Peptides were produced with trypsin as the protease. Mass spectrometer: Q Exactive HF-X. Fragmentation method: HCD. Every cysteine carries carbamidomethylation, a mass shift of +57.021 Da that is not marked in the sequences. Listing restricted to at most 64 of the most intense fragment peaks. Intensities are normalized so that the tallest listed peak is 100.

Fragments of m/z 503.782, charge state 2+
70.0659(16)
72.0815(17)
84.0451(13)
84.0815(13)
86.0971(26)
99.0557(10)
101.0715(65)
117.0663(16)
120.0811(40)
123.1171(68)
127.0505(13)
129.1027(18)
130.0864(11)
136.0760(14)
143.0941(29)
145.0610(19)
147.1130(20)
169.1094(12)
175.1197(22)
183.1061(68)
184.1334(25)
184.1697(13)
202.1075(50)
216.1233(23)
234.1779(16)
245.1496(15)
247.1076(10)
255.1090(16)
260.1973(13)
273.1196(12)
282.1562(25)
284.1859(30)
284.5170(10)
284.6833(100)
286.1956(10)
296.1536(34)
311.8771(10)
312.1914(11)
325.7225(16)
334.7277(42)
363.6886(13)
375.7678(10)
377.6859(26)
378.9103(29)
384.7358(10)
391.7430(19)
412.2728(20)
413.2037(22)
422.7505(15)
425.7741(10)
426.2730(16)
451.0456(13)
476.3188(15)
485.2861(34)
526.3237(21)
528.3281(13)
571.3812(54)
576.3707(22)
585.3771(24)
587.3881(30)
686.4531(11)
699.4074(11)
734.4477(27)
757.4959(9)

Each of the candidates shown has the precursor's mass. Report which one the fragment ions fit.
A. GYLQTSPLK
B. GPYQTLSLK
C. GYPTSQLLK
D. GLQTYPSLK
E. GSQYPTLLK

Which one? E, GSQYPTLLK.

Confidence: confident
Explained peaks:
- y1, 147.1130
- y2, 260.1973
- y5, 571.3812
- y5^2+, 286.1956
- y6, 734.4477
- b2, 145.0610
- b3, 273.1196
- y1-H2O, 129.1027
- y1-NH3, 130.0864
- y7-H2O^2+, 422.7505
- b2-H2O, 127.0505
- b3-H2O, 255.1090
- a2, 117.0663
- imm(P), 70.0659
- imm(Q-NH3), 84.0451
- imm(K-NH3), 84.0815
- imm(L/I), 86.0971
- imm(Q), 101.0715
- imm(Y), 136.0760